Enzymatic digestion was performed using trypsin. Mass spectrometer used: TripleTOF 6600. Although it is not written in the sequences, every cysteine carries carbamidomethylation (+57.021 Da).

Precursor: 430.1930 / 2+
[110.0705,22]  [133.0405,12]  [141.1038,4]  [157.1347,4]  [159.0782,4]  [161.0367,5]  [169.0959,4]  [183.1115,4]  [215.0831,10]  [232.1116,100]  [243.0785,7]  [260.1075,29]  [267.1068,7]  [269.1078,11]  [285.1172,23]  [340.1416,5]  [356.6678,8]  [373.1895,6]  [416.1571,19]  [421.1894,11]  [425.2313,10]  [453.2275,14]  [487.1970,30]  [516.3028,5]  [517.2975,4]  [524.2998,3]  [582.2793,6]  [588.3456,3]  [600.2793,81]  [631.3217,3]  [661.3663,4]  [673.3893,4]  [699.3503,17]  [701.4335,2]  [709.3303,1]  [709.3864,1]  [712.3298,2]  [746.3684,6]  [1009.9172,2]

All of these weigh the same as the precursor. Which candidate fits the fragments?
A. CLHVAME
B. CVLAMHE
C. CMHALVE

B

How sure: secure
Assignments:
mz,ion
110.0705,imm(H)
133.0405,a1
232.1116,a2
260.1075,b2
267.1068,y2-H2O
269.1078,int(MH)
285.1172,y2
340.1416,int(AMH)
356.6678,b6 2+
373.1895,b3
416.1571,y3
421.1894,precursor-H2O 2+
453.2275,int(LAMH)
487.1970,y4
582.2793,y5-H2O
600.2793,y5
699.3503,y6
712.3298,b6